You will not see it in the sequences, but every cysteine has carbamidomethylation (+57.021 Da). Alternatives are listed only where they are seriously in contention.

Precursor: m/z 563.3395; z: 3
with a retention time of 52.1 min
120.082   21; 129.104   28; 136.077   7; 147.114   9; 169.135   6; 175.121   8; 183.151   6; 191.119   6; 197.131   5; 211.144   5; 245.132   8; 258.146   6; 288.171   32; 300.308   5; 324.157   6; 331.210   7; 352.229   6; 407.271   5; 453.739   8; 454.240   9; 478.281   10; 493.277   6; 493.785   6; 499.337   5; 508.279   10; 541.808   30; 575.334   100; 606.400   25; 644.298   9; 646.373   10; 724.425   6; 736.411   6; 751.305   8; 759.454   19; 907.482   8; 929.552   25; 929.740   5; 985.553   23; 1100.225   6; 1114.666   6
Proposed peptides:
1. AKPLPVPPELAPFVGR [99%]
Modified residues: none | Molecular formula: C81H130N20O19 | Calculated monoisotopic mass: 1686.9821 Da | Share of listed intensity explained: 71% | Protein: BAR/IMD domain-containing adapter protein 2 (BAIAP2, Q9UQB8) | Location: 274-289 | Protein's organism: Homo sapiens | Measured neutral mass: 1686.997 Da
Fragment matches:
  120.082 imm(F)
  175.121 y1
  183.151 internal PL-CO
  197.131 b4-NH3++
  211.144 internal PL
  245.132 internal PF
  288.171 y5++
  324.157 internal PPE
  331.210 y3
  352.229 b7++
  407.271 internal PLPV
  478.281 y4
  493.277 y9++
  508.279 internal PPELA
  541.808 y10++
  575.334 y5
  606.400 b6
  646.373 y6
  759.454 y7
  929.552 b9
  985.553 y9

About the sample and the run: Source organism: Homo sapiens. Method used for fragmentation: HCD.